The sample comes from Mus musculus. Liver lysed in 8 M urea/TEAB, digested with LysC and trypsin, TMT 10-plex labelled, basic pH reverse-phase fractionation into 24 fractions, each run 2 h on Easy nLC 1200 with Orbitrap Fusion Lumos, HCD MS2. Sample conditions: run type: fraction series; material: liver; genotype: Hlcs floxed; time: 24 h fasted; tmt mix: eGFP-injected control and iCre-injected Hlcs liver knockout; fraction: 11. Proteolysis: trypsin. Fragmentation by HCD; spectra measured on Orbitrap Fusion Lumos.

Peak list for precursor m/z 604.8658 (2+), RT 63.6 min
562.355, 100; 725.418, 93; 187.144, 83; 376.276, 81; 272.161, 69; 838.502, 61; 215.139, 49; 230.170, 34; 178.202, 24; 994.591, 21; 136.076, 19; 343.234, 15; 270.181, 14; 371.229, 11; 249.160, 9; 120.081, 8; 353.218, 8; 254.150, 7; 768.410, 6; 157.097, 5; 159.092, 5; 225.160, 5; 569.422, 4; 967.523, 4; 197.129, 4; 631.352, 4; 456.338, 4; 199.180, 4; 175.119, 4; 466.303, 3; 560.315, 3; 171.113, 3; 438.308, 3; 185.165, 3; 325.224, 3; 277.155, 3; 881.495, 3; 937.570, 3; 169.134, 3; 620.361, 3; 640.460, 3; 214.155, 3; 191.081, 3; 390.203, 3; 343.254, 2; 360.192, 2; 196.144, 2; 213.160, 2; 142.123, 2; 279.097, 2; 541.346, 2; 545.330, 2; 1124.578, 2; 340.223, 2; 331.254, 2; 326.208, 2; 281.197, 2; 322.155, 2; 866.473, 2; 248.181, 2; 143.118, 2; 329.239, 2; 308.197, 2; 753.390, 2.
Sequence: TLGVLYWK[TMT6plex] (prob. 99%)
Formula: C57[13C]4H94N11[15N]O13; Source protein: Acireductone dioxygenase (Adi1, Q99JT9); Position in protein: 33-40; Species: Mus musculus; Residues whose order the peaks leave open: T1-L2
Assigned peaks: {"376.276": "y1", "562.355": "y2", "725.418": "y3", "838.502": "y4", "937.570": "y5", "994.591": "y6", "215.139": "b2", "272.161": "b3", "371.229": "b4", "545.330": "y2-NH3", "197.129": "b2-H2O", "254.150": "b3-H2O", "353.218": "b4-H2O", "466.303": "b5-H2O", "187.144": "a2", "343.234": "a4", "143.118": "LG-CO internal", "157.097": "GV internal", "171.113": "LG internal", "185.165": "VL-CO internal", "213.160": "VL internal", "249.160": "LY-CO internal", "270.181": "LGV internal", "277.155": "LY internal", "136.076": "imm. Y", "159.092": "imm. W", "230.170": "whole tag"}